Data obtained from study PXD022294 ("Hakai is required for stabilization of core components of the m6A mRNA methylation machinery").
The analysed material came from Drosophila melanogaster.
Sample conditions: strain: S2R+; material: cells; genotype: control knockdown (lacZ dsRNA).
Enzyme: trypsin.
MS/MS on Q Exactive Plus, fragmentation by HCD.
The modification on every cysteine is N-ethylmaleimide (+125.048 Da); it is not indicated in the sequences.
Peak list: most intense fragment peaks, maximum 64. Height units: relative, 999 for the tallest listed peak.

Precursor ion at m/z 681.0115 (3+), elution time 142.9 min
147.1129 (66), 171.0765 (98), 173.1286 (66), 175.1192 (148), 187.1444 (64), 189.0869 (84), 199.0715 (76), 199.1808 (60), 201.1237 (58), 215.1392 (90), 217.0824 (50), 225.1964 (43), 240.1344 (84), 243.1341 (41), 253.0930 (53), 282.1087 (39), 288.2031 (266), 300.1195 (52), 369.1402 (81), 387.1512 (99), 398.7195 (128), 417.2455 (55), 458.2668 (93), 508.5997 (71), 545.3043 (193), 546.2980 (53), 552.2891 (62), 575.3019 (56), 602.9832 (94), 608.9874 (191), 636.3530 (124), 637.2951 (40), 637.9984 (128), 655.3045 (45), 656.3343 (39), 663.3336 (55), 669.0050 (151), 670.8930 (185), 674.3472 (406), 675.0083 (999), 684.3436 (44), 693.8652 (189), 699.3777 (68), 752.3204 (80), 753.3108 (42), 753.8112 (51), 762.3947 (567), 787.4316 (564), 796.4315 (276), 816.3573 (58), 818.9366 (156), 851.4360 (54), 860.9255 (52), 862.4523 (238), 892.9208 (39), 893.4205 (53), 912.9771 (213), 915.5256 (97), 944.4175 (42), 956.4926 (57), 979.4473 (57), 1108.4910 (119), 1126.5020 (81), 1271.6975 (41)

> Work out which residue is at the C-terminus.
R = arginine.

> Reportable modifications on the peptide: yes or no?
No, nothing to report.

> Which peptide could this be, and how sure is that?
- ESTSLHDLNEKLEQELR: 99%

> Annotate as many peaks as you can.
precursor-H2O+++ = 675.0083, y12++ = 762.3947, y6 = 787.4316, y5 = 674.3472, y2 = 288.2031, y14++ = 862.4523, y15++ = 912.9771, y4 = 545.3043, y15+++ = 608.9874, y11++ = 693.8652, y13++ = 818.9366, y1 = 175.1192, y16+++ = 637.9984, y10++ = 636.3530, b10-H2O = 1108.4910, b4-H2O = 387.1512, y7 = 915.5256, y7++ = 458.2668, internal LE-CO = 215.1392, a2 = 189.0869, b10 = 1126.5020, b7-H2O = 752.3204, b2-H2O = 199.0715, internal SL-CO = 173.1286, internal SL = 201.1237, b9-H2O = 979.4473, y16++ = 956.4926, y14+++ = 575.3019, y3 = 417.2455, internal HD = 253.0930, b3-H2O = 300.1195, b2 = 217.0824, b6 = 655.3045, b12++ = 684.3436, internal LE = 243.1341, y10 = 1271.6975, b6-H2O = 637.2951, y5-H2O = 656.3343